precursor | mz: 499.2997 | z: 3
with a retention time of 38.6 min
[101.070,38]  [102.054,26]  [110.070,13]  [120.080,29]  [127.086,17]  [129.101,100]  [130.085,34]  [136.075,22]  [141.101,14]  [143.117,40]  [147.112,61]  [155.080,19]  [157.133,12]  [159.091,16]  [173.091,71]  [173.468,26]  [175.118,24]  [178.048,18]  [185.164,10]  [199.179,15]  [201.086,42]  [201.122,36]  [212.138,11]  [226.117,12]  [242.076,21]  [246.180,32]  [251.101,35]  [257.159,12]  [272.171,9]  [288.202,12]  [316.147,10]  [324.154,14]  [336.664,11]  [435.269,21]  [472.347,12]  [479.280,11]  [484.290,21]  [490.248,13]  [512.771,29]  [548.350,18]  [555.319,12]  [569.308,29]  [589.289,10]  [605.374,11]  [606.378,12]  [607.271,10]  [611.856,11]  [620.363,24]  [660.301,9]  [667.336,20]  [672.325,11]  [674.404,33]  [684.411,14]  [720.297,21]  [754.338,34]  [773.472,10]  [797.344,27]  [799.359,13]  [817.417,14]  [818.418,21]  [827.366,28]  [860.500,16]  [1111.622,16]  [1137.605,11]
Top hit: (cam)-AKKPGPSVSDLIVK, likely, 80%
Measured neutral mass: 1494.877 Da
Fragment ions: y1 at 147.11 | y2 at 246.18 | y4 at 472.35 | y6 at 674.40 | y7 at 773.47 | y8 at 860.50 | y9(2+) at 479.28 | y11 at 1111.62 | y12(2+) at 620.36 | y13(2+) at 684.41 | b2 at 257.16 | b10(2+) at 512.77 | b11 at 1137.61 | b11(2+) at 569.31 | y1-18 at 129.10 | y1-17 at 130.09 | y12-17(2+) at 611.86 | b2-18(2+) at 120.08 | a1 at 101.07 | internal-SDL at 316.15

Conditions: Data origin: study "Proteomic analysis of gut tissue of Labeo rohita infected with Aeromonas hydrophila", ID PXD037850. Organism of origin: Labeo rohita. Sample details: material: intestine tissue; treatment: vehicle (PBS injection); time: 48 hours post infection. Protein digestion was performed with trypsin. Instrument: Orbitrap Fusion (fragmentation by HCD).